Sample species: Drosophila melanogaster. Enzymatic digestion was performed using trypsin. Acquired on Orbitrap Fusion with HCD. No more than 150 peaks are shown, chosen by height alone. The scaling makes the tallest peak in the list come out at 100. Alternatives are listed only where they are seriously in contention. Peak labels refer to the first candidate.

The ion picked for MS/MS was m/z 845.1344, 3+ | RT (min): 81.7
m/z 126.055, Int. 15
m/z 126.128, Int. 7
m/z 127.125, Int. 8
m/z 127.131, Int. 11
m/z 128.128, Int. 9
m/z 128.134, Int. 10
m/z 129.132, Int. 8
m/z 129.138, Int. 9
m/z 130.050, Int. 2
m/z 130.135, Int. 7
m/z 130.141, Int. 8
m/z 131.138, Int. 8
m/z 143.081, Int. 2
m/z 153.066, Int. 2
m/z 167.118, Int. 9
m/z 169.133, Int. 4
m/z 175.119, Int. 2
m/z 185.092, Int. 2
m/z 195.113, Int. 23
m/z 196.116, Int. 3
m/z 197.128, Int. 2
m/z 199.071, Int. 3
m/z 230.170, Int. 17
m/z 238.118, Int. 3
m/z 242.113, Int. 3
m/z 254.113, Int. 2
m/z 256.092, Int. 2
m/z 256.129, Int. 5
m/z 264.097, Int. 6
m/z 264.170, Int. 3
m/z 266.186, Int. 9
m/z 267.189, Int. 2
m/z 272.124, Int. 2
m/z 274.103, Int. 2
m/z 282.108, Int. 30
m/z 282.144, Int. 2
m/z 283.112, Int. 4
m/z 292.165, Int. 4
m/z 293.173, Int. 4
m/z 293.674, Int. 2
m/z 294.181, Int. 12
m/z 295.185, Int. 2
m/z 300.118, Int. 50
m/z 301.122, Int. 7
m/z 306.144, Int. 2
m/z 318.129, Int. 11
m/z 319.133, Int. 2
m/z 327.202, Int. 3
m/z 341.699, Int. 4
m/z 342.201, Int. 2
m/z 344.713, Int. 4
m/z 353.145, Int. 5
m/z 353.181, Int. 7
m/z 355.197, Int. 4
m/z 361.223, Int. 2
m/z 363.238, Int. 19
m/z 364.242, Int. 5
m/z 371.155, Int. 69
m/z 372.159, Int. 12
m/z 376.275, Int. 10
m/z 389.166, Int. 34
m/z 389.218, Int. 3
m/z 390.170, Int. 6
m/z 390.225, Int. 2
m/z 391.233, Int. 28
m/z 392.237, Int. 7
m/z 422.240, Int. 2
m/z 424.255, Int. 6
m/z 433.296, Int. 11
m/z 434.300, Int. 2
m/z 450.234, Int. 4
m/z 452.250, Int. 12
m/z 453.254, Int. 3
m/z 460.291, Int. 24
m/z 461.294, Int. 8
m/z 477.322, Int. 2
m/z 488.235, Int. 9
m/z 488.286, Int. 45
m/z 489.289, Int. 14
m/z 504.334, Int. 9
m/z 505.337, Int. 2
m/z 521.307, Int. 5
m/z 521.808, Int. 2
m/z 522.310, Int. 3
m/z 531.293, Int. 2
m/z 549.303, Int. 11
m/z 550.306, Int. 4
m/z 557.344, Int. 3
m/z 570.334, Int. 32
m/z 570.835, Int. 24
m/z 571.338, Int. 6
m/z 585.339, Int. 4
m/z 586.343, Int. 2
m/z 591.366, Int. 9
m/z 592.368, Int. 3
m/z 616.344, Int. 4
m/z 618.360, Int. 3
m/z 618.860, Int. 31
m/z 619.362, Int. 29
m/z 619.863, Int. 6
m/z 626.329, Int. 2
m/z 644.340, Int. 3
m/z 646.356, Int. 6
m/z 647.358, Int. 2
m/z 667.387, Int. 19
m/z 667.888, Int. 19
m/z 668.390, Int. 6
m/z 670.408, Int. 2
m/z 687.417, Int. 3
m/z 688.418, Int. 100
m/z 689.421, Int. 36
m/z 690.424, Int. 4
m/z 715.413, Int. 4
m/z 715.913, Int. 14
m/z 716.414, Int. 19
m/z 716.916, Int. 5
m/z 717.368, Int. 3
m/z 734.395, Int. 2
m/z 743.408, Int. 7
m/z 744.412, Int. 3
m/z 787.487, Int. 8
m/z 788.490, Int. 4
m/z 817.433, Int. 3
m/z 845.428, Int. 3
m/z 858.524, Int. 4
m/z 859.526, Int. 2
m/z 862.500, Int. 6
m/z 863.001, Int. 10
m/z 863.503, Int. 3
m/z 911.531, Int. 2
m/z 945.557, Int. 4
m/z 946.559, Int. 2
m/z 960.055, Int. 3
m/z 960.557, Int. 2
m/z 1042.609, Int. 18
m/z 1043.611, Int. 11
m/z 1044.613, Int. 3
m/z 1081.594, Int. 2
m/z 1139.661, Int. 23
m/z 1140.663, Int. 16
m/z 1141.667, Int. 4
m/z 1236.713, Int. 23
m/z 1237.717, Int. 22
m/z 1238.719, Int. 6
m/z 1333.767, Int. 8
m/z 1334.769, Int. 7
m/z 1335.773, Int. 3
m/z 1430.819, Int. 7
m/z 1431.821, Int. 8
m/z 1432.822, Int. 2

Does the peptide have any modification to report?
Yes - acetylation on the N-terminus and a TMT 6/10/11-plex tag on K24.

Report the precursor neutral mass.
2532.381 Da, the result of (m/z minus 1.00728) times 3.

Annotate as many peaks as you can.
376.275  y1+ +K(+229.16)
433.296  y2+ +G
504.334  y3+ +A
591.366  y4+ +S
688.418  y5+ +P
344.713  y5++
787.487  y6+ +V
858.524  y7+ +A
945.557  y8+ +S
1042.609  y9+ +P
1139.661  y10+ +P
570.334  y10++
1236.713  y11+ +P
618.860  y11++
1333.767  y12+ +P
667.387  y12++
1430.819  y13+ +P
715.913  y13++
862.500  y16++ +PPV
318.129  b3+ +(+42.01)-SST
389.166  b4+ +A
488.235  b5+ +V
670.408  y5-H2O+
199.071  b2-H2O+
300.118  b3-H2O+
371.155  b4-H2O+
167.118  internal-PP-CO
169.133  internal-PV-CO
185.092  internal-PS
195.113  internal-PP
197.128  internal-PV
238.118  internal-PSA-H2O
256.129  internal-PSA
282.144  internal-PPS
292.165  internal-PPP
294.181  internal-PPV
353.181  internal-PPSA
355.197  internal-PSAV
389.218  internal-PPPP
391.233  internal-PPPV
422.240  internal-VQPP
450.234  internal-PPPSA
452.250  internal-PPSAV
488.286  internal-PPPPV
549.303  internal-PPPSAV
585.339  internal-PPPPVP
230.170  whole tag
126.128  tag reporter
127.125  tag reporter
127.131  tag reporter
128.128  tag reporter
128.134  tag reporter
129.132  tag reporter
129.138  tag reporter
130.135  tag reporter
130.141  tag reporter
131.138  tag reporter
196.116  internal-PP M+1
295.185  internal-PPV M+1
301.122  b3-H2O+ M+1
319.133  b3+ M+1
372.159  b4-H2O+ M+1
390.170  b4+ M+1
392.237  internal-PPPV M+1
434.300  y2+ M+1
453.254  internal-PPSAV M+1
489.289  internal-PPPPV M+1
505.337  y3+ M+1
550.306  internal-PPPSAV M+1
570.835  y10++ M+1
571.338  y10++ M+2
586.343  internal-PPPPVP M+1
592.368  y4+ M+1
619.362  y11++ M+1
619.863  y11++ M+2
667.888  y12++ M+1
668.390  y12++ M+2
689.421  y5+ M+1
690.424  y5+ M+2
716.414  y13++ M+1
716.916  y13++ M+2
788.490  y6+ M+1
859.526  y7+ M+1
863.001  y16++ M+1
863.503  y16++ M+2
946.559  y8+ M+1
1043.611  y9+ M+1
1044.613  y9+ M+2
1140.663  y10+ M+1
1141.667  y10+ M+2
1237.717  y11+ M+1
1238.719  y11+ M+2
1334.769  y12+ M+1
1335.773  y12+ M+2
1431.821  y13+ M+1
1432.822  y13+ M+2

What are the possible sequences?
(+42.01)-SSTAVQPPPPVPPPPPSAVPSAGK(+229.16)
Conf.: 99%

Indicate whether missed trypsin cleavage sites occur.
Zero missed sites.

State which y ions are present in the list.
y1, y2, y3, y4, y5, y6, y7, y8, y9, y10, y11, y12, y13 and y16.